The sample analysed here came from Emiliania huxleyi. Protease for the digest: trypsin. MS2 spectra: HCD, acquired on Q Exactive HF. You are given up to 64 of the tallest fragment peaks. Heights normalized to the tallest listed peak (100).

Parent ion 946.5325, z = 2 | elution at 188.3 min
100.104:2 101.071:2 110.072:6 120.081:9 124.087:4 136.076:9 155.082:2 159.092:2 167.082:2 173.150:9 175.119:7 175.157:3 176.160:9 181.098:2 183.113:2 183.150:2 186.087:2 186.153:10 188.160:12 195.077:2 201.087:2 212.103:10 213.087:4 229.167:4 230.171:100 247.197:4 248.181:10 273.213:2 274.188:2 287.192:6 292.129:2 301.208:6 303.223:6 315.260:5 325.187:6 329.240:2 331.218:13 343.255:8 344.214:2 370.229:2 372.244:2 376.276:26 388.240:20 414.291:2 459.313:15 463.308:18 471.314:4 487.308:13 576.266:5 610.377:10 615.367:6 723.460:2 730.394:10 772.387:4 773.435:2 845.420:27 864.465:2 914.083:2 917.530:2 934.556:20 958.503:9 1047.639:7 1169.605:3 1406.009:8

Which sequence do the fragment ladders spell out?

Neutral precursor mass: 1891.050 Da, from m/z 946.5325 at charge 2+.

We read the y series from the C-terminus, starting from water plus a proton (19.018):
y1 376.276: +357.258 = K(+229.16)
y2 463.308: +87.032 = S
y3 610.377: +147.069 = F
y4 723.460: +113.083 = L/I
y6 934.556: +211.096 = maybe N + P; order not shown
y7 1047.639: +113.083 = L/I
From the last y ion to the intact peptide (MH+): 844.42 = a gap (residues unknown)

b-ion ladder, read starting at the N-terminus, from a single proton (1.007):
b1 331.218: +330.211 = T with the terminal +229.16
b2 388.240: +57.022 = G
b3 487.308: +99.068 = V
b4 615.367: +128.059 = Q
b5 730.394: +115.027 = D
b6 845.420: +115.026 = D
b7 958.503: +113.083 = L/I
b9 1169.605: +211.102 = maybe N + P; order not shown

Result: (+229.16)-TGVQDDL<211.102>LFSK(+229.16), incomplete where a mass is shown. L = Leu or Ile.

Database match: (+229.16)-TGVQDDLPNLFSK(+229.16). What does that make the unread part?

211.102 = PN (calculated 211.096)
Its calculated mass is 1891.046 Da, and the precursor gives 1891.050.

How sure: 99%
Fragment ions: intact tag at 230.171, b6 at 845.420, y1 at 376.276, b2 at 388.240, y6 at 934.556, y2 at 463.308, a3 at 459.313, b3 at 487.308, b1 at 331.218, internal-PN at 212.103, b5 at 730.394, y3 at 610.377, imm(F) at 120.081, b7 at 958.503, y7 at 1047.639, internal-LPN at 325.187, a1 at 303.223, b4 at 615.367, b9 at 1169.605, b2-H2O at 370.229, y6-NH3 at 917.530, imm(Q) at 101.071, y4 at 723.460